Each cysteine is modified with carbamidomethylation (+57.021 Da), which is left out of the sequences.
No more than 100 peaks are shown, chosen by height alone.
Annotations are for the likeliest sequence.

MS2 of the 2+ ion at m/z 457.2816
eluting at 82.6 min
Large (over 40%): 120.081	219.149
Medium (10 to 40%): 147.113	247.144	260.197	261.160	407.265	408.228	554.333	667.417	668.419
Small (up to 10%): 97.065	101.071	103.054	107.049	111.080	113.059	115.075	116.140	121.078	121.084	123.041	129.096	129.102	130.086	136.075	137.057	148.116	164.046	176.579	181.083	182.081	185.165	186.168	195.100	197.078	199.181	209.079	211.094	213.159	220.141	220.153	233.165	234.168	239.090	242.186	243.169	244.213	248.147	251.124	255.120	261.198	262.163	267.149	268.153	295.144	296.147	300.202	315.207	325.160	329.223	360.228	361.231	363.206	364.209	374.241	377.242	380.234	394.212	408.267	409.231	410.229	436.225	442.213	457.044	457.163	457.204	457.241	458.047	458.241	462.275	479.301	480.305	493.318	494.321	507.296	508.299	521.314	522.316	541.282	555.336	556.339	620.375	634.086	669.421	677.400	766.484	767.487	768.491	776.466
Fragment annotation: y1 at 147.11; y2 at 260.20; y3 at 407.27; y4 at 554.33; y5 at 667.42; y6 at 766.48; b2 at 247.14; b3 at 360.23; b4 at 507.30; y1-H2O at 129.10; y1-NH3 at 130.09; y2-H2O at 242.19; y2-NH3 at 243.17; a2 at 219.15; a4 at 479.30; VI-CO internal at 185.17; VI internal at 213.16; IF-CO internal at 233.17; IF internal at 261.16; FF-CO internal at 267.15; FF internal at 295.14; IFF internal at 408.23; IFFI internal at 521.31; F immonium at 120.08; F immonium isotope at 121.08; y1 isotope at 148.12; VI-CO internal isotope at 186.17; a2 isotope at 220.15; IF-CO internal isotope at 234.17; b2 isotope at 248.15; y2 isotope at 261.20; IF internal isotope at 262.16; FF-CO internal isotope at 268.15; FF internal isotope at 296.15; b3 isotope at 361.23; y3 isotope at 408.27; IFF internal isotope at 409.23; a4 isotope at 480.31; b4 isotope at 508.30; IFFI internal isotope at 522.32; y4 isotope at 555.34; y4 2nd isotope at 556.34; y5 isotope at 668.42; y5 2nd isotope at 669.42; y6 isotope at 767.49; y6 2nd isotope at 768.49
Potential peptides: {"FVIFFIK": "99%"}
Chemical formula: C50H72N8O8; Monoisotopic mass: 912.5473 Da; Backbone bonds with an ion: 6 of 6; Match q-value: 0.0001; From protein: 3-ketoacyl-CoA synthase (EHI_158240, C4M2E3); Taxon: Entamoeba histolytica; Observed mass: 912.549 Da; Residues the ladder does not order: none

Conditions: The sample under study is from Entamoeba histolytica HM-1:IMSS. Sample conditions: strain: HM-1:IMSS; material: trophozoites; genotype: empty vector (pEhEx-HA mock); treatment: DSP crosslinking; medium: BIS medium; extract: anti-HA co-immunoprecipitation eluate. Protein digestion was performed with trypsin. For these measurements the instrument was Orbitrap Fusion Lumos.